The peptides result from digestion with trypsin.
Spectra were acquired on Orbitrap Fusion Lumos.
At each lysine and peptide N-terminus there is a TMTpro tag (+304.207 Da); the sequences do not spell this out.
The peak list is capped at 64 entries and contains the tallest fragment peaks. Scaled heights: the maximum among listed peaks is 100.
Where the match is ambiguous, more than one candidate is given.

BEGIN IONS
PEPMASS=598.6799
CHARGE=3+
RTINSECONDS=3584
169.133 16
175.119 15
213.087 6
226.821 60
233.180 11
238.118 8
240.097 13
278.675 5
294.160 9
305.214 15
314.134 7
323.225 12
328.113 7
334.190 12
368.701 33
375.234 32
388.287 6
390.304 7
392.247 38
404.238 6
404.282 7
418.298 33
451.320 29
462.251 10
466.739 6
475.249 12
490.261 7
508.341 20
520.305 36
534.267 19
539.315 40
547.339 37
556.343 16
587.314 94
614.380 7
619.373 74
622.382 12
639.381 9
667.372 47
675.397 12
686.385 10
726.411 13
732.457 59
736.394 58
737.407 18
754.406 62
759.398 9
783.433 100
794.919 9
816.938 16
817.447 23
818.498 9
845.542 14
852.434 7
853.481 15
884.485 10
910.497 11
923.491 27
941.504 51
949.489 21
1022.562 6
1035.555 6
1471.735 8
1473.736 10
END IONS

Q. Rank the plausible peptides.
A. SQVLLPDDNGK
Confidence: 99%

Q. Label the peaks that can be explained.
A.
mz,ion
451.320,y1
508.341,y2
622.382,y3
737.407,y4
852.434,y5
949.489,y6
475.249,y6²⁺
392.247,b1
520.305,b2
619.373,b3
732.457,b4
845.542,b5
466.739,y6-NH3²⁺
328.113,int PDD
305.214,intact tag
Looks chimeric with: SFQSVGTPVPDTVR, charge 3, m/z 598.66; its peaks: y1 175.119, y3 375.234, y4 490.261, b2 539.315, y5 587.314, b3 667.372, y6 686.385, b4 754.406, y7 783.433, y8 884.485, b6 910.497, y9 941.504